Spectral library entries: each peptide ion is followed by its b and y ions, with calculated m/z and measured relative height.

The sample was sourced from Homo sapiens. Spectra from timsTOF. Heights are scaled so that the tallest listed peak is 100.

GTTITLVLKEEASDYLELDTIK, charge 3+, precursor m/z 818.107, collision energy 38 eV
[497.776,100] "y8^2"
[589.356,53] "y5"
[698.846,59] "y12^2"
[718.398,40] "y6"
[831.482,30] "y7"
[883.957,83] "y15^2"
[933.491,19] "y16^2"
[1097.099,77] "y19^2"
[1185.672,29] "b11"

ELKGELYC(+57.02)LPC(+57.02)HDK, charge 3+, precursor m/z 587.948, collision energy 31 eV
[262.140,6] "y2"
[328.645,9] "y5^2"
[385.187,9] "y6^2"
[399.199,8] "y3"
[417.224,6] "b7^2"
[428.250,4] "b4"
[465.202,3] "y7^2"
[497.239,12] "b8^2"
[546.734,9] "y8^2"
[557.293,5] "b5"
[559.229,8] "y4"
[603.276,2] "y9^2"
[656.282,100] "y5"
[667.797,5] "y10^2"
[670.377,10] "b6"
[696.308,12] "y11^2"
[760.355,6] "y12^2"
[769.366,8] "y6"
[808.366,9] "b13^2"
[816.897,3] "y13^2"
[833.440,5] "b7"
[929.397,9] "y7"
[993.471,5] "b8"
[1092.460,3] "y8"
[1106.555,4] "b9"

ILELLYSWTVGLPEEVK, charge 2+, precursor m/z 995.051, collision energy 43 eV
[356.218,41] "b3"
[375.224,38] "y3"
[469.302,85] "b4"
[582.386,51] "b5"
[601.319,41] "y5"
[714.403,38] "y6"
[745.449,38] "b6"
[771.425,86] "y7"
[832.482,46] "b7"
[870.493,42] "y8"
[971.541,69] "y9"
[1018.561,30] "b8"
[1119.609,41] "b9"
[1157.620,27] "y10"
[1218.677,41] "b10"
[1244.652,89] "y11"
[1275.698,16] "b11"
[1388.782,15] "b12"
[1407.715,100] "y12"
[1520.800,57] "y13"

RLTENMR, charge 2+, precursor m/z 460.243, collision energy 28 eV
[270.192,82] "b2"
[306.159,23] "y2"
[371.240,36] "b3"
[420.202,78] "y3"
[500.283,74] "b4"
[549.245,26] "y4"
[614.326,54] "b5"
[650.293,100] "y5"
[745.366,56] "b6"
[763.377,39] "y6"

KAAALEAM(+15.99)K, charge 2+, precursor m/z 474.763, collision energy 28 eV
[294.148,56] "y2"
[365.185,100] "y3"
[455.298,89] "b5"
[494.228,38] "y4"
[584.340,38] "b6"
[607.312,57] "y5"
[655.377,30] "b7"
[678.349,40] "y6"
[749.386,40] "y7"
[820.423,81] "y8"

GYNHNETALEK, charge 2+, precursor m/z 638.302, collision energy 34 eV
[276.155,44] "y2"
[460.277,40] "y4"
[561.324,28] "y5"
[586.237,100] "b5"
[690.367,29] "y6"
[804.410,22] "y7"
[887.364,34] "b8"
[941.469,45] "y8"
[1000.448,12] "b9"
[1055.512,46] "y9"
[1129.491,32] "b10"

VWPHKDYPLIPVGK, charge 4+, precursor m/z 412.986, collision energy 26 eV
[286.155,100] "b2"
[303.203,47] "y3"
[400.255,83] "y4"
[512.256,100] "b8^2"
[513.340,53] "y5"
[625.340,86] "b10^2"
[648.362,73] "b5"
[673.866,53] "b11^2"
[682.390,50] "y12^2"
[723.476,59] "y7"
[763.389,52] "b6"
[926.452,40] "b7"
[1549.853,28] "y13"

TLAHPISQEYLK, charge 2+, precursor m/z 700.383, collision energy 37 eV
[423.235,100] "b4"
[423.260,22] "y3"
[552.303,38] "y4"
[633.372,36] "b6"
[720.404,16] "b7"
[767.393,31] "y6"
[848.462,16] "b8"
[880.477,28] "y7"
[977.505,26] "b9"
[977.530,34] "y8"
[1114.589,22] "y9"
[1140.568,21] "b10"
[1185.626,35] "y10"
[1253.652,18] "b11"

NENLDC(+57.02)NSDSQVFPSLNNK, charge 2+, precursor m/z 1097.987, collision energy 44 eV
[375.199,100] "y3"
[471.220,30] "b4"
[488.283,39] "y4"
[672.367,31] "y6"
[819.436,29] "y7"
[947.352,25] "b8"
[1277.470,25] "b11"
[1376.538,42] "b12"
[1449.697,19] "y13"
[1523.607,18] "b13"